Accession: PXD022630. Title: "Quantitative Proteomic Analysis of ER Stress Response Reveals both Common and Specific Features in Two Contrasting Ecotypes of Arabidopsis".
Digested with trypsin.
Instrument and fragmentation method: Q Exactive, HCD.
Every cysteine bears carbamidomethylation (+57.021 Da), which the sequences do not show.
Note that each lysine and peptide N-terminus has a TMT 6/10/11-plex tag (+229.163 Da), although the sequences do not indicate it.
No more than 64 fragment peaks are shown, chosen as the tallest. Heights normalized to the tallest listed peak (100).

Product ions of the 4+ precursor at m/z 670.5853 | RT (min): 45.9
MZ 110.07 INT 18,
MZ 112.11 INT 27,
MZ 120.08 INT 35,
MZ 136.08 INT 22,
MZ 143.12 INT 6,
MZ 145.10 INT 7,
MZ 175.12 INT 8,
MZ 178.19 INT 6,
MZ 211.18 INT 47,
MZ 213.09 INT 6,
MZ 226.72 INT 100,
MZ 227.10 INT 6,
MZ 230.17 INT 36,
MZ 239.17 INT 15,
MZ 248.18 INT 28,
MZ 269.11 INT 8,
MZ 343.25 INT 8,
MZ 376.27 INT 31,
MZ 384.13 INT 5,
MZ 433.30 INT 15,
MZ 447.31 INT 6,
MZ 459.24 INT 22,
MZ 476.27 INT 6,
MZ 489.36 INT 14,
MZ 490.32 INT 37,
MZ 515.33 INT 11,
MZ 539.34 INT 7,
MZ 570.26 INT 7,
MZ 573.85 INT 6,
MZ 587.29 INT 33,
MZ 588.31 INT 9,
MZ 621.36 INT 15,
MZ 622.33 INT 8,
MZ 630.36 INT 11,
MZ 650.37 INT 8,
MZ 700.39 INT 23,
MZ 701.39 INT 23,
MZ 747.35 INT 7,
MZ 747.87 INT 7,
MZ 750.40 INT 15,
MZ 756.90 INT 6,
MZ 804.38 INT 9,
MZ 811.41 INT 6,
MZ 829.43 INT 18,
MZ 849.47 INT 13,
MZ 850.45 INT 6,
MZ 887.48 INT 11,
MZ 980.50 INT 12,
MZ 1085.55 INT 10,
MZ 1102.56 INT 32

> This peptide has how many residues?
20 residues.

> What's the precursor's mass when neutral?
2678.312 Da, found by subtracting 1.00728 from the m/z and multiplying the difference by 4.

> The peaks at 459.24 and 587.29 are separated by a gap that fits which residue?
For a gap of 128.05, the match is glutamine (Q), with residue mass 128.06.

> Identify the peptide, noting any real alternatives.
{"NDQLETAEGLFDHMVEMGGK": "90%"}

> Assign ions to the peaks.
y1: 376.27
y2: 433.30
y3: 490.32
y4: 621.36
y5: 750.40
y6: 849.47
y7: 980.50
b2: 459.24
b3: 587.29
b4: 700.39
b5: 829.43
b3-17: 570.26
b5-18: 811.41
internal DHM: 384.13
imm. H: 110.07
imm. F: 120.08
intact tag: 230.17